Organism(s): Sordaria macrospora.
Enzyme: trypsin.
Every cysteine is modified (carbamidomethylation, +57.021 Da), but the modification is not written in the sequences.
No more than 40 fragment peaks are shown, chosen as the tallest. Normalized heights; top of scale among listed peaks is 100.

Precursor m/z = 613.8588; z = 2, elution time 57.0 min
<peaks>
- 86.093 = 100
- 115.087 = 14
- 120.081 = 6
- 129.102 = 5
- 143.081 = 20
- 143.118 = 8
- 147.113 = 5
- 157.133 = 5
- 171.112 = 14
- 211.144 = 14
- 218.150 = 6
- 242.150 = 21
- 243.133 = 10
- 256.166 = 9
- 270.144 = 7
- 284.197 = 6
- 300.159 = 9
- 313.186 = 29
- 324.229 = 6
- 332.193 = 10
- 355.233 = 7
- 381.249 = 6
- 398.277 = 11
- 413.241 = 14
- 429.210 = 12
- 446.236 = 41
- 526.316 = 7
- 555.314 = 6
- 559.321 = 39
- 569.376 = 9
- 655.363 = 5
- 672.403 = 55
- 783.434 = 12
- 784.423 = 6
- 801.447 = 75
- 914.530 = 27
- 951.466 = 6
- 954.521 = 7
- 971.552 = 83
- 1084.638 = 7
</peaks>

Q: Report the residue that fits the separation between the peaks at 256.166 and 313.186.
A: The peaks are 57.020 apart, matching glycine (G) with residue mass 57.021.

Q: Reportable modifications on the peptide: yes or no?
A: None to report.

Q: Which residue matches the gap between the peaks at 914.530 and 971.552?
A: The step is 57.022; glycine (G) has residue mass 57.021 and matches it.

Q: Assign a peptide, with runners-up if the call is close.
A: AALGLELINNAK - confident, 99%

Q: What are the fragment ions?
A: 147.113 y1, 218.150 y2, 332.193 y3, 446.236 y4, 559.321 y5, 672.403 y6, 801.447 y7, 914.530 y8, 971.552 y9, 1084.638 y10, 143.081 b2, 256.166 b3, 313.186 b4, 555.314 b6, 129.102 y1-H2O, 429.210 y4-NH3, 783.434 y7-H2O, 784.423 y7-NH3, 954.521 y9-NH3, 115.087 a2, 143.118 int LG-CO, 171.112 int LG, 242.150 int ALG, 243.133 int LE, 284.197 int LGL, 355.233 int ALGL, 413.241 int LGLE

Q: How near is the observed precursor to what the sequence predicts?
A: The mass error is 0.0 ppm, as the calculated m/z is 613.8588.